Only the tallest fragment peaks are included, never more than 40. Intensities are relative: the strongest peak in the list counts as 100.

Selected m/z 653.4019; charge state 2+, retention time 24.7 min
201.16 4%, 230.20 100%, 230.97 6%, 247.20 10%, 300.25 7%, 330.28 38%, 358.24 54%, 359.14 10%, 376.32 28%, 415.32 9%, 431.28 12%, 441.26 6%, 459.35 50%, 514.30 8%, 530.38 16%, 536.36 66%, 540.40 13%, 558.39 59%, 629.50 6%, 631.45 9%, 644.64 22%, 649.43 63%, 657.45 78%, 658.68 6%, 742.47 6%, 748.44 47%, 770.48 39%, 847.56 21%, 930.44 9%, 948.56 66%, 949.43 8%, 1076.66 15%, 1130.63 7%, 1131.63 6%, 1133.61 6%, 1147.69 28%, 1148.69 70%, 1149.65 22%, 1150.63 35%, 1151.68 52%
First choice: [TMT6plex]-QTVVIC[Carbamidomethyl]K[TMT6plex]
Confidence: 0.99
Could also be: none in contention
Precursor error: +0.0 ppm
Cleavages seen: 6 of 6
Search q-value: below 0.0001
Protein match: Desmocollin-2 (Dsc2, P55292)
Organism: Mus musculus
Stretches of unproven order: none
Peaks accounted for:
330.28: a(1)
358.24: b(1)
359.14: b(1) isotope
376.32: y(1)
431.28: a(2)
441.26: b(2)-H2O
459.35: b(2)
530.38: a(3)
536.36: y(2)
540.40: b(3)-H2O
558.39: b(3)
629.50: a(4)
631.45: y(3)-H2O
644.64: precursor-H2O++
649.43: y(3)
657.45: b(4)
742.47: a(5)
748.44: y(4)
770.48: b(5)
847.56: y(5)
930.44: b(6)
948.56: y(6)
949.43: y(6) isotope

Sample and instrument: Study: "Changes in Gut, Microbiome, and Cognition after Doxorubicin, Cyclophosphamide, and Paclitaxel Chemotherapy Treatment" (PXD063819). The sample was taken from Mus musculus. The sample was digested using trypsin. Recorded on Orbitrap Eclipse. Fragment m/z values are accurate only to about 0.5.